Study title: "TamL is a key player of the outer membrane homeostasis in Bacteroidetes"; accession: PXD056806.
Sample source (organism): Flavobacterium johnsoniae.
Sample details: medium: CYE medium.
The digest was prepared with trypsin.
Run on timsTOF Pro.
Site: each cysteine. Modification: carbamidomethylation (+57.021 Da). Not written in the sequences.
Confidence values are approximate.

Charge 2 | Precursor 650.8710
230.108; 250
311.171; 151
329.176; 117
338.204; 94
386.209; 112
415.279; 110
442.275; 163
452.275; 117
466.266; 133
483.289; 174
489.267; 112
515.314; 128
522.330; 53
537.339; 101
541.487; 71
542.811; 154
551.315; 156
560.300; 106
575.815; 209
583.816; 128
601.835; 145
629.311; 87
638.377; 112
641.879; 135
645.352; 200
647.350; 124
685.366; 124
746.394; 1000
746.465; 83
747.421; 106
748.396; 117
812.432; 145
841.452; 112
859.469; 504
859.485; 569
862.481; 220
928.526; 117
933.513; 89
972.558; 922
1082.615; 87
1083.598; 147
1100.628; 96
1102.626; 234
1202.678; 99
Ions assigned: y(5)+ (645.352); y(6)+ +T (746.394); y(7)+ +I (859.485); y(8)+ +I (972.558); y(9)+ +Q (1100.628); b(3)+ +VTQ (329.176); y(7)-H2O+ (841.452); y(9)-H2O+ (1082.615); y(9)-NH3+ (1083.598); b(3)-H2O+ (311.171); b(5)-H2O+ (537.339); b(6)-H2O+ (638.377); p-H2O++ (641.879)
Candidates, best first:
- VTQIITYHLGR [99%]
PTMs: none
Calculated mass: 1299.7299 Da
Error: -1.9 ppm
Backbone bonds with an ion: 5 of 10
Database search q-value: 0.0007
Measured neutral mass: 1299.727 Da